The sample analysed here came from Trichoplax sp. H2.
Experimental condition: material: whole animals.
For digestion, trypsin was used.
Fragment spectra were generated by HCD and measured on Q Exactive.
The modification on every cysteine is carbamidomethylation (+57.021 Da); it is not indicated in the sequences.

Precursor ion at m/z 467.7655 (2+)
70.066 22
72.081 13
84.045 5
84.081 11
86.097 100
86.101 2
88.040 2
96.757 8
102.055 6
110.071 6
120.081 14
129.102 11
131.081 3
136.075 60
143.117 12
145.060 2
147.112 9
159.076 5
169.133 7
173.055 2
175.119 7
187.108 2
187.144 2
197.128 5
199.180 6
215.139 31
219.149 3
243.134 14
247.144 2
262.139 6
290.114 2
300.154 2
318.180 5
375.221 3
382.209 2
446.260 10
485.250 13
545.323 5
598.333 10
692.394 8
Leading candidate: LEFVALDK - very high, 99%
Mods: none | Precursor error: -0.7 ppm | Explained intensity: 60% | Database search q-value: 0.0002 | From protein: Phosphomannomutase (TRIADDRAFT_52968, B3RMY2) | Protein positions: 141-148 | Precursor neutral mass: 933.516 Da | Stretches of unproven order: L1-E2
What each peak is:
- 86.097: imm(L/I)
- 215.139: a2
- 120.081: imm(F)
- 243.134: b2
- 72.081: imm(V)
- 84.081: imm(K-NH3)
- 129.102: y1-H2O
- 446.260: y4
- 147.112: y1
- 692.394: y6
- 102.055: imm(E)
- 262.139: y2
- 545.323: y5
- 84.045: imm(E-H2O)
- 318.180: internal FVA
- 375.221: y3
- 219.149: internal FV-CO
- 247.144: internal FV
- 88.040: imm(D)
- 300.154: internal ALD